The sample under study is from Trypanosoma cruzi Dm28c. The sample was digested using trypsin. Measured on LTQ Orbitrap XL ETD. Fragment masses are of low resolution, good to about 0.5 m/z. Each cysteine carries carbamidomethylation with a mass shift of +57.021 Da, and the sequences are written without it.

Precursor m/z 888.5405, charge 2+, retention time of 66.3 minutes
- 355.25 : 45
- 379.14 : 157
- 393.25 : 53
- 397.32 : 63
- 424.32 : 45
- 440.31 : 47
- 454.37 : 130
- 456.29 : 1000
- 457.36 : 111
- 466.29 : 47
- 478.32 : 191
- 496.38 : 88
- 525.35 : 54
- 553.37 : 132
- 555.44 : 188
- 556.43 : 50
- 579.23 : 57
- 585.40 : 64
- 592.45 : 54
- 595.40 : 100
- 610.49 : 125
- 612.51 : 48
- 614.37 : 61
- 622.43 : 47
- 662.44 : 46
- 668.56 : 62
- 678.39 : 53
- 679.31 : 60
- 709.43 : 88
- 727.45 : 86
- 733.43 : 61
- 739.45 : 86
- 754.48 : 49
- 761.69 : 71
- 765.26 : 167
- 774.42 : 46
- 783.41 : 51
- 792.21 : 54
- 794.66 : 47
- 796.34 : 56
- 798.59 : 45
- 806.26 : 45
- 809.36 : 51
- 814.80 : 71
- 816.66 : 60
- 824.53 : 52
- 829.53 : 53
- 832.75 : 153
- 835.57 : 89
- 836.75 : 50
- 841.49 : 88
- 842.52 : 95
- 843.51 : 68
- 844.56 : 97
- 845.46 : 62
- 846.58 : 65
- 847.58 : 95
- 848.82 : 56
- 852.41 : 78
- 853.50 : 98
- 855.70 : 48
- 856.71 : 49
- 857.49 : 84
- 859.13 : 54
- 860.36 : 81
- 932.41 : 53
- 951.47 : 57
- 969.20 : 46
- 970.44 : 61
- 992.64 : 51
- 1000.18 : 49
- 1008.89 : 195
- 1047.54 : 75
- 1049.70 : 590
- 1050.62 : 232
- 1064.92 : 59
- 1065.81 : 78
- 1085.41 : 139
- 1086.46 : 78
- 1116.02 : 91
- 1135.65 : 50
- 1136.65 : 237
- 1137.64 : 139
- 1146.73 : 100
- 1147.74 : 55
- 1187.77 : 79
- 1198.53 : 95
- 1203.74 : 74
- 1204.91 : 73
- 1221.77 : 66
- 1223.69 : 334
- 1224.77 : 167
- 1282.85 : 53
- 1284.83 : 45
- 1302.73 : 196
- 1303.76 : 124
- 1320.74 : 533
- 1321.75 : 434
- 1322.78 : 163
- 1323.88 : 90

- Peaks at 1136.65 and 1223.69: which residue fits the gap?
  A residue mass of 87.03, that of serine (S), matches the observed gap of 87.04.

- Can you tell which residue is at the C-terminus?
  Arginine, symbol R.

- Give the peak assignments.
  456.29 y4 | 555.44 y5 +V | 668.56 y6 +L | 739.45 y7 +A | 853.50 y8 +N | 1049.70 y10 +PV | 1136.65 y11 +S | 1223.69 y12 +S | 1322.78 y13 +V | 355.25 b4 | 454.37 b5 +V | 553.37 b6 +V | 727.45 b8 +SS | 824.53 b9 +P | 1221.77 b13 | 1320.74 b14 +V | 835.57 y8-H2O | 622.43 b7-H2O | 709.43 b8-H2O | 1203.74 b13-H2O | 1302.73 b14-H2O | 457.36 y4 isotope | 556.43 y5 isotope | 836.75 y8-H2O isotope | 1050.62 y10 isotope | 1137.64 y11 isotope | 1224.77 y12 isotope | 1321.75 b14 isotope | 1323.88 y13 isotope

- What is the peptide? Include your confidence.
  AIIGVVSSPVNALVPIAR
Estimated confidence: confident

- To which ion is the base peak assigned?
  m/z 456.29 is labelled y4, which refers to the last 4 residues (PIAR), charge 1+.

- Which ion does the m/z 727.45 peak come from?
  m/z 727.45: b8, the first 8 residues (AIIGVVSS), charge 1+.

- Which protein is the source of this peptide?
  Malate dehydrogenase (TCDM_04024, V5BRQ9), residues 153 to 170.

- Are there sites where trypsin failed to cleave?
  Zero missed sites.